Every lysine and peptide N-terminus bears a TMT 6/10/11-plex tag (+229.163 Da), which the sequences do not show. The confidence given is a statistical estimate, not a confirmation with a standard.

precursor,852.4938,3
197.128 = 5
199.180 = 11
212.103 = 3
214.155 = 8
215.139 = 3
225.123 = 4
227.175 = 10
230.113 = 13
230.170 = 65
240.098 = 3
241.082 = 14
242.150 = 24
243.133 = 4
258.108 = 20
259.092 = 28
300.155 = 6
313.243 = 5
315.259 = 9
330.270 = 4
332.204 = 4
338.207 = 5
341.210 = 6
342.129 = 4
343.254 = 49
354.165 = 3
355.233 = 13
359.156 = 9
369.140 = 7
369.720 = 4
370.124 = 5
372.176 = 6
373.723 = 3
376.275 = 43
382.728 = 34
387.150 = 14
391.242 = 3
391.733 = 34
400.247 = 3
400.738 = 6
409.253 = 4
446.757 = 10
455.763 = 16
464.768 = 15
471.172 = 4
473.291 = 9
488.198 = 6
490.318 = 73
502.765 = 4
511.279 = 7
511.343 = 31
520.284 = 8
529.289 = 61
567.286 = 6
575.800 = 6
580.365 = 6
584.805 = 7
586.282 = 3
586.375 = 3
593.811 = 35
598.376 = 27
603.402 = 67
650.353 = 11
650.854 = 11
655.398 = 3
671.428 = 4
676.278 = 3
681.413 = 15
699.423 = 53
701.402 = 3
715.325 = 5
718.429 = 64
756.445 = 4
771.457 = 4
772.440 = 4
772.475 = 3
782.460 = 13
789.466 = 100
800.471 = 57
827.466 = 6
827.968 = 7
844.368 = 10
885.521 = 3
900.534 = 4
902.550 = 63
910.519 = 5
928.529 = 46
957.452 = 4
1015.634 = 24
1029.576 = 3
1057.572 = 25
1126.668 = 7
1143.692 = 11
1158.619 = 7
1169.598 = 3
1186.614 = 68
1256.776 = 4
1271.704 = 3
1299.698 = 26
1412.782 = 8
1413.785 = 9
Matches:
* LPASTTQEELLQLIADLNK	very high, 99%
Modified residues: only the fixed ones
Calculated monoisotopic mass: 2554.4624 Da
Intensity explained: 77%
Stretches of unproven order: P2-A3
Explained peaks: y1 (376.275) | y2 (490.318) | y3 (603.402) | y4 (718.429) | y5 (789.466) | y6 (902.550) | y7 (1015.634) | y8 (1143.692) | y9 (1256.776) | b1 (343.254) | b3 (511.343) | b4 (598.376) | b5 (699.423) | b6 (800.471) | b7 (928.529) | b8 (1057.572) | b9 (1186.614) | b10 (1299.698) | b11 (1412.782) | y2-NH3 (473.291) | y3-NH3 (586.375) | y4-NH3 (701.402) | y5-H2O (771.457) | y5-NH3 (772.440) | y6-NH3 (885.521) | y8-NH3 (1126.668) | b4-H2O (580.365) | b5-H2O (681.413) | b6-H2O (782.460) | b7-H2O (910.519) | b9-NH3 (1169.598) | a1 (315.259) | a5 (671.428) | a6 (772.475) | a7 (900.534) | a8 (1029.576) | a9 (1158.619) | a10 (1271.704) | internal LL-CO (199.180) | internal TQ-H2O (212.103) | internal LQ-CO (214.155) | internal EL-CO (215.139) | internal EL-H2O (225.123) | internal LL (227.175) | internal TQ (230.113) | internal QE-H2O (240.098) | internal EE-H2O (241.082) | internal LQ (242.150) | internal EL (243.133) | internal QE (258.108) | internal EE (259.092) | internal IAD (300.155) | internal EEL-H2O (354.165) | internal LLQ (355.233) | internal TQE (359.156) | internal QEE-H2O (369.140) | internal EEL (372.176) | internal QEE (387.150) | internal TQEE (488.198) | internal PASTTQ (586.282) | cleaved tag (230.170) | b11 M+1 (1413.785)

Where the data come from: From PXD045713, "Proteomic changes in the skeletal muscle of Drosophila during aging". The sample comes from Drosophila melanogaster. Sample details: run type: fraction series; strain: w1118; material: thorax (skeletal muscle), male; mixed conditions: age 1 week and 8 weeks; fraction: 1. The digestion used trypsin. The instrument was Orbitrap Fusion, and the fragmentation method was HCD.